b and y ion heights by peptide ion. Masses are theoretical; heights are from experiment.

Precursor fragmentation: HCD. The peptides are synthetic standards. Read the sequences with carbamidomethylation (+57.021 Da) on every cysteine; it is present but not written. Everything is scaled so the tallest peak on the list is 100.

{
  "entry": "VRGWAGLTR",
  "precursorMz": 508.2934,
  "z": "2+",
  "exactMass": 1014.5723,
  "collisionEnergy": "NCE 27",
  "productMz": [760.41,175.12,740.42,841.47,256.18,517.31,627.34,458.76,276.17,570.31,446.27,703.39],
  "i": [100,57,37,36,26,19,16,12,10,10,9,8],
  "ann": ["y(7)","y(1)","b(7)","b(8)","b(2)","y(5)","b(6)","y(8)++","y(2)","b(5)","y(4)","y(6)"]
}

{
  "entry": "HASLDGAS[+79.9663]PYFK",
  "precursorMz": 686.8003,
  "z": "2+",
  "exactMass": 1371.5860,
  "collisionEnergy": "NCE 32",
  "productMz": [209.10,554.30,294.18,147.11,524.25,296.14,1164.50,457.24,849.35,409.22,1235.53,652.30],
  "i": [100,45,33,26,19,10,9,6,6,5,5,4],
  "ann": ["b(2)","y(4)","y(2)","y(1)","b(5)","b(3)","y(10)","y(3)","y(7)","b(4)","y(11)","b(7)"]
}

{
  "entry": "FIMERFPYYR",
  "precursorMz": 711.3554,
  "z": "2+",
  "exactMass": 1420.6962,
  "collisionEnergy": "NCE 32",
  "productMz": [175.12,745.37,261.16,451.24,598.30,677.34,1247.59,1084.53,581.28,824.41,637.82],
  "i": [100,59,54,50,39,35,34,30,23,20,13],
  "ann": ["y(1)","y(5)","b(2)","y(6)++","y(4)","b(5)","b(9)","b(8)","y(8)++","b(6)","y(9)++"]
}

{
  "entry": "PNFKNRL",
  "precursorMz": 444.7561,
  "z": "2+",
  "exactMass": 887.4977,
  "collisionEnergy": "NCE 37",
  "productMz": [791.45,677.41,530.34,212.10,402.25,132.10,288.20,339.21,757.41,396.23],
  "i": [100,81,57,56,34,17,9,8,8,6],
  "ann": ["y(6)","y(5)","y(4)","b(2)","y(3)","y(1)","y(2)","y(5)++","b(6)","y(6)++"]
}

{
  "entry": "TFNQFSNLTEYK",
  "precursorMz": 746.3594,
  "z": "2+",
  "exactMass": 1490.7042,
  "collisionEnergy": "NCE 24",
  "productMz": [1001.49,854.43,1243.60,249.12,622.30,1129.55,310.18,540.27,491.22,767.39,439.22,363.17,638.29,147.11,653.35,695.84,952.45,565.28,1053.50,1182.54,725.33,839.37,1345.61],
  "i": [100,86,75,57,56,35,34,32,25,19,18,17,16,13,10,10,6,4,3,3,2,2,2],
  "ann": ["y(8)","y(7)","y(10)","b(2)","y(10)++","y(9)","y(2)","y(4)","b(4)","y(6)","y(3)","b(3)","b(5)","y(1)","y(5)","y(11)++","b(8)","y(9)++","b(9)","b(10)","b(6)","b(7)","b(11)"]
}

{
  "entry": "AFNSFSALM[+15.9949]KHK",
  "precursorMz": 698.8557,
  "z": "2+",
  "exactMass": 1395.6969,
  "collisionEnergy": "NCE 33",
  "productMz": [219.11,830.46,147.11,284.17,977.52,589.80,1064.56,333.16,743.42,420.19,1178.60,559.30,412.27,672.39,625.80,663.34,532.78,489.27],
  "i": [100,72,70,56,48,40,34,32,30,29,26,22,21,20,14,14,13,8],
  "ann": ["b(2)","y(7)","y(1)","y(2)","y(8)","y(10)++","y(9)","b(3)","y(6)","b(4)","y(10)","y(4)","y(3)","y(5)","b(11)++","y(11)++","y(9)++","y(8)++"]
}

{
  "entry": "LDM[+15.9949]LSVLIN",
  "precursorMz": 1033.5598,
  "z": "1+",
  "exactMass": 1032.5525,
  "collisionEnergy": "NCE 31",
  "productMz": [376.15,675.34,489.24,576.27,788.42,246.14,229.12,901.51,133.06],
  "i": [100,33,26,20,12,10,6,3,2],
  "ann": ["b(3)","b(6)","b(4)","b(5)","b(7)","y(2)","b(2)","b(8)","y(1)"]
}

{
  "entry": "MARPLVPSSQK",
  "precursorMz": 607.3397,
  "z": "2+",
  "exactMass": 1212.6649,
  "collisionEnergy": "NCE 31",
  "productMz": [668.39,546.29,147.11,939.51,1067.57,359.19,852.48,855.49,362.20,569.32,275.17,449.24,645.36,383.23,203.08,334.70,426.74,506.30,765.44],
  "i": [100,49,20,20,19,18,15,12,11,10,7,4,4,3,2,2,2,2,2],
  "ann": ["b(6)","y(5)","y(1)","b(9)","b(10)","b(3)","b(8)","y(8)","y(3)","b(5)","y(2)","y(4)","y(6)","b(7)++","b(2)","b(6)++","b(8)++","y(9)++","b(7)"]
}

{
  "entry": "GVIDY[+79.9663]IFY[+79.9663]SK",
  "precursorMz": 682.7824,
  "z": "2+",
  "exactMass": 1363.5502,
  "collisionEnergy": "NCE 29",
  "productMz": [1095.38,604.74,624.24,1208.47,737.33,980.36,477.17,147.11,157.10,548.20,270.18],
  "i": [100,75,47,41,34,29,27,12,12,8,6],
  "ann": ["y(7)","y(8)++","y(4)","y(8)","y(5)","y(6)","y(3)","y(1)","b(2)","y(7)++","b(3)"]
}